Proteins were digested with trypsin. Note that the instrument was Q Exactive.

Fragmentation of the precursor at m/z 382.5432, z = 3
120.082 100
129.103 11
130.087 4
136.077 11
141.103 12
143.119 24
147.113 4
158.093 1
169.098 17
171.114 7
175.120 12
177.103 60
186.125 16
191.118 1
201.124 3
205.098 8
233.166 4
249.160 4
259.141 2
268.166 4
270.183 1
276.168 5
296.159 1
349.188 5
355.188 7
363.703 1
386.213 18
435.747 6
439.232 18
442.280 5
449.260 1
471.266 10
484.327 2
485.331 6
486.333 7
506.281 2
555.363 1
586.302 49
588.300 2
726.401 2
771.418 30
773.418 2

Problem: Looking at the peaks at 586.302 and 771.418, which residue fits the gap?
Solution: The gap amounts to 185.116; the matching residue is lysine (K) with carbamidomethylation at residue mass 185.116.

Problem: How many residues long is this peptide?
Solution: Number of residues: 9.

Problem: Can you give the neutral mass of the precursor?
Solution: 1144.608 Da, i.e. (m/z − 1.00728) × 3.

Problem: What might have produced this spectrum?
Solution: GFAVK[+57.0215]FYTR [high]

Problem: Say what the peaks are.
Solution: 120.082 is Imm-F | 177.103 is a2 | 586.302 is y4 | 771.418 is y5 | 143.119 is internal AV-CO | 439.232 is y3 | 386.213 is y5 2+ | 175.120 is y1 | 136.077 is Imm-Y | 471.266 is y7 2+ | 205.098 is b2 | 171.114 is internal AV | 435.747 is y6 2+ | 276.168 is y2 | 259.141 is y2-NH3 | 158.093 is y1-NH3

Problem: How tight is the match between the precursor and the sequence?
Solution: The error is +4.2 ppm, given a calculated m/z of 382.5416.

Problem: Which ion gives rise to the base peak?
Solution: That's Imm-F at m/z 120.082, in other words the immonium ion of phenylalanine.

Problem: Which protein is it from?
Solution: Catalase-2 (CAT2, P25819), residues 121 to 129; it is shared, with other genes numbering 9.